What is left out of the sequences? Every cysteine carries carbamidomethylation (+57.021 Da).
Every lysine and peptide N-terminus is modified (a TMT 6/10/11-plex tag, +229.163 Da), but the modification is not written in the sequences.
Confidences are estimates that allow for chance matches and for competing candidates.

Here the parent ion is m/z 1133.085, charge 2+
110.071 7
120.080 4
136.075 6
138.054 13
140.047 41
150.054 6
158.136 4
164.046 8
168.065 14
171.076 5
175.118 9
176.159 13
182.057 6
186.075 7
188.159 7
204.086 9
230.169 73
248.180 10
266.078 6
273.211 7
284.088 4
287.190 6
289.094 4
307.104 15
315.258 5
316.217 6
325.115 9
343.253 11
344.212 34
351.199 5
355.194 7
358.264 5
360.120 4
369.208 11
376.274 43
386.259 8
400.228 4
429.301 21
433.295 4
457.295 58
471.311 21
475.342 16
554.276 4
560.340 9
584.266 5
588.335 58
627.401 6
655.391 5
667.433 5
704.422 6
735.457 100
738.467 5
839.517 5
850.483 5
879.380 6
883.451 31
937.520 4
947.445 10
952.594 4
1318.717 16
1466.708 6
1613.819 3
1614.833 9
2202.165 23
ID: NLMPM(+15.99)DPNGLSDPYVK (prob. 99%)
Chemical formula: C94[13C]8H163N21[15N]2O30S2; Bond coverage: 9 of 15; Protein match: protein kinase C (NEMVEDRAFT_v1g93932, A7RUL8); Organism: Nematostella vectensis; Precursor neutral mass: 2264.155 Da; Residues whose order the peaks leave open: P4-D6, P7-L10, P13-Y14
Marked peaks: 376.274 = y1, 475.342 = y2, 735.457 = y4, 850.483 = y5, 937.520 = y6, 1318.717 = y10, 344.212 = b1, 457.295 = b2, 588.335 = b3, 947.445 = b6, 358.264 = y1-H2O, 883.451 = b6-CH4SO, 1466.708 = b12-CH4SO, 316.217 = a1, 429.301 = a2, 560.340 = a3, 360.120 = int. PM(+15.99)D, 584.266 = int. PNGLSD, 136.075 = imm. Y, 230.169 = tag ion

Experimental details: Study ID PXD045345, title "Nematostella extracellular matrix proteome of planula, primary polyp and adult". Biological source: Nematostella vectensis. Sample conditions: material: decellularized mesoglea (extracellular matrix). The proteins had been digested by trypsin. MS/MS acquired on Q Exactive.